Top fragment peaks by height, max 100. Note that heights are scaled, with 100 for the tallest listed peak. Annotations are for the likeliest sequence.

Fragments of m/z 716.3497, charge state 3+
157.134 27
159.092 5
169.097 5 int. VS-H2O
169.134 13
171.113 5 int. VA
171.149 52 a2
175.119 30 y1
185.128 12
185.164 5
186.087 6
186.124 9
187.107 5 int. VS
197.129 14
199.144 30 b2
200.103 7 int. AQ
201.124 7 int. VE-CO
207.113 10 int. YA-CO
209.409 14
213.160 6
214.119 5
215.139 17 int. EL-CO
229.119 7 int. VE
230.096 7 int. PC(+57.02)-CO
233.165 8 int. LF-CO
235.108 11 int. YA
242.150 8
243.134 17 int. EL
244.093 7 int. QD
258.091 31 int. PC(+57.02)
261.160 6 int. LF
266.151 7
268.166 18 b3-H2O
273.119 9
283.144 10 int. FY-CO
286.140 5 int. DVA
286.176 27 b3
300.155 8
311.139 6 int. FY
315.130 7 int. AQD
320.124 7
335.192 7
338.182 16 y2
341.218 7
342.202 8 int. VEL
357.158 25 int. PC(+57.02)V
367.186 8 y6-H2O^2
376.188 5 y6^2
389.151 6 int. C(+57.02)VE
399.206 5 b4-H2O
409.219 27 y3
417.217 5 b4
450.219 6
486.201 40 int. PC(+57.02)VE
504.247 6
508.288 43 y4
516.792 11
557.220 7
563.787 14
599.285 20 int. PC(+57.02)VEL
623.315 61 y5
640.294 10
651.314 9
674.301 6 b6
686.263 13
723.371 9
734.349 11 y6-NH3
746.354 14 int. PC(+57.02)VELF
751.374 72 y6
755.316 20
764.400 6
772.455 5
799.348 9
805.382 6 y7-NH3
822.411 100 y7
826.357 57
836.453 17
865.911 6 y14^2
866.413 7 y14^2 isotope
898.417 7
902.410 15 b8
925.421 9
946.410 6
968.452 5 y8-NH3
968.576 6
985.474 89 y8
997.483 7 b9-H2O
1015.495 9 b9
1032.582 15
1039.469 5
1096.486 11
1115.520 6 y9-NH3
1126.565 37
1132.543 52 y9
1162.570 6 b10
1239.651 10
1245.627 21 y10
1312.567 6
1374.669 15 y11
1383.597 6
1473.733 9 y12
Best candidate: VVSMPC(+57.02)VELFYAQDVAYR [99%]
Elemental formula: C97H147N23O28S2
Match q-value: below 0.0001
Taxon: Cupriavidus necator
Neutral mass: 2146.027 Da

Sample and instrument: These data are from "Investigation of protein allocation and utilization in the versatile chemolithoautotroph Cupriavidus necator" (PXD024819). Species sampled: Cupriavidus necator H16. Sample conditions: strain: H16 (DSM 428); genome: GCA_000009285.2; material: whole cells; setting: chemostat steady state; medium: minimal medium, ammonium limitation (fructose carbon source); dilution rate: 0.20 per hour. The digesting enzyme was trypsin. MS instrument: Q Exactive HF | fragmentation: HCD.